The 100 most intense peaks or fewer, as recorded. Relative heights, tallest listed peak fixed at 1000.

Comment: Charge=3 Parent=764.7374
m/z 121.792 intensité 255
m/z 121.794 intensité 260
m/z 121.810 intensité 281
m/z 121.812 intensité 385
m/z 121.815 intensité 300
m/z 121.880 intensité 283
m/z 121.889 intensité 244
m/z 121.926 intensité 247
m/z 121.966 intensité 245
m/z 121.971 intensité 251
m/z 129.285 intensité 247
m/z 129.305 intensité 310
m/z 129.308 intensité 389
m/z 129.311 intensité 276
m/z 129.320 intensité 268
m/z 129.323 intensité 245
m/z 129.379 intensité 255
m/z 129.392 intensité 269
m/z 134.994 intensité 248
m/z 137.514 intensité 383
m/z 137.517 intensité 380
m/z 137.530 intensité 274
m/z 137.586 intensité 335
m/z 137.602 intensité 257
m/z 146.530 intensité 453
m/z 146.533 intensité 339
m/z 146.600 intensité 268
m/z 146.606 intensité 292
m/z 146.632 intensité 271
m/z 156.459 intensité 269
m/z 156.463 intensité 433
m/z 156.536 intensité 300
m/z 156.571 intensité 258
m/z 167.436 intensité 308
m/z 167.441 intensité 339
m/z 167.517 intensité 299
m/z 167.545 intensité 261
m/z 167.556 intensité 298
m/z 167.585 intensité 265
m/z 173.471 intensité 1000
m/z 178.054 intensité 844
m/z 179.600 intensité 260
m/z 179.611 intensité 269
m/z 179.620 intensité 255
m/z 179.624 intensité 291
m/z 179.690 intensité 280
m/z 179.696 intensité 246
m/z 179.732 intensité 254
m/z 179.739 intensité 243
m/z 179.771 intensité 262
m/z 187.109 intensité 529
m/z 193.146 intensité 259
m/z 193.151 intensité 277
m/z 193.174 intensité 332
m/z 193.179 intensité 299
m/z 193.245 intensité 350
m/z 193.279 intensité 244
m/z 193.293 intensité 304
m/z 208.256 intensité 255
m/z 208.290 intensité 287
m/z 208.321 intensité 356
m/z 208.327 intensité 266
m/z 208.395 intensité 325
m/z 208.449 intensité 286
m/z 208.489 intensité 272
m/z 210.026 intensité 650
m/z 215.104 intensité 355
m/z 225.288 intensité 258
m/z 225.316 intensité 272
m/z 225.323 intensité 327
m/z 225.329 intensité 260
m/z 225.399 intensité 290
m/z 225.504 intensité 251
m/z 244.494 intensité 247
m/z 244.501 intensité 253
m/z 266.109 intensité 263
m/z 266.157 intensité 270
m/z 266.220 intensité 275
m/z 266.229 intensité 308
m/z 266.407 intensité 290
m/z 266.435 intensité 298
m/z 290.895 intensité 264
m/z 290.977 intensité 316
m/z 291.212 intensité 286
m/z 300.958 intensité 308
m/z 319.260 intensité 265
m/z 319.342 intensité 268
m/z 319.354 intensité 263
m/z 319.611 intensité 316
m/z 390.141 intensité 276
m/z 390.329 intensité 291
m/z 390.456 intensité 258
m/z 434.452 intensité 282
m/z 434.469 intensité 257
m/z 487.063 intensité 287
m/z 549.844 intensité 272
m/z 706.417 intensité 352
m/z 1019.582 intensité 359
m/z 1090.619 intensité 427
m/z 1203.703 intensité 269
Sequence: DVAGDGTTTATVLAEAIFLEGLK, 0.60
Precursor neutral mass: 2291.190 Da
What each peak is:
- a2, 187.109
- b2, 215.104
- y6, 706.417
- y9, 1019.582
- y10, 1090.619
- y11, 1203.703

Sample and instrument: The biological source of the sample is Candidatus Kuenenia stuttgartensis. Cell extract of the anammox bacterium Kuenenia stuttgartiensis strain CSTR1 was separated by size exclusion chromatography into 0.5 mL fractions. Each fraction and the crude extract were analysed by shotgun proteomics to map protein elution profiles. Experimental condition: run type: fraction series; strain: CSTR1; material: cell extract; extract: size exclusion fraction F3 (0.5 mL); fraction: F3. The digestion used trypsin. Fragment spectra were generated by HCD and measured on Orbitrap Fusion.